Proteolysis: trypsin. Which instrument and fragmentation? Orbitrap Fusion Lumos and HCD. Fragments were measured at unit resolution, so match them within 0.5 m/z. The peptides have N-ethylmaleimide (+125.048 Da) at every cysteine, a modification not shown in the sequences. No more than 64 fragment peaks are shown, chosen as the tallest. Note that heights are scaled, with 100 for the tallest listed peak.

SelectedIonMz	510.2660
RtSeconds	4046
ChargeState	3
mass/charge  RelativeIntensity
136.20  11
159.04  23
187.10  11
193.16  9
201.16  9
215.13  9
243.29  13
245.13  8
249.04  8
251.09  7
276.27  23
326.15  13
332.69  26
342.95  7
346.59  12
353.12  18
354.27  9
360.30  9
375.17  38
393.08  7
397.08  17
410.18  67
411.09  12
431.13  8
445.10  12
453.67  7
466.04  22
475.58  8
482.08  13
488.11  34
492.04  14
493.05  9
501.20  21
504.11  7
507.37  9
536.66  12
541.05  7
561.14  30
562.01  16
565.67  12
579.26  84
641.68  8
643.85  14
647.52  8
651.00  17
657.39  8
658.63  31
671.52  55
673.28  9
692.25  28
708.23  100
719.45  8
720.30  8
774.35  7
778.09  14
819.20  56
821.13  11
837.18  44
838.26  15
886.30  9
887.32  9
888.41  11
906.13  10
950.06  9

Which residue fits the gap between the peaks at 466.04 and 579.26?
The match is leucine or isoleucine (L/I): gap 113.22, residue mass 113.08.

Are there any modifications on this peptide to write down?
The answer is no.

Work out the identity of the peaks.
y4++ at 326.15; b6++ at 346.59; b3 at 353.12; y2 at 375.17; y6-H2O++ at 410.18; b4 at 466.04; y7++ at 475.58; y3 at 488.11; parent-H2O+++ at 504.11; b5-H2O at 561.14; b5 at 579.26; y4 at 651.00; y10++ at 657.39; b6 at 692.25; y5 at 708.23; b7 at 821.13; y6 at 837.18; y6 13C at 838.26

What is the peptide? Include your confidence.
TNHILLEGYICK (0.99)

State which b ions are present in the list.
b3, b4, b5, b6 and b7.

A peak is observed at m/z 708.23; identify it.
Peak at m/z 708.23, assigned y5: the last 5 residues (GYICK), charge 1+.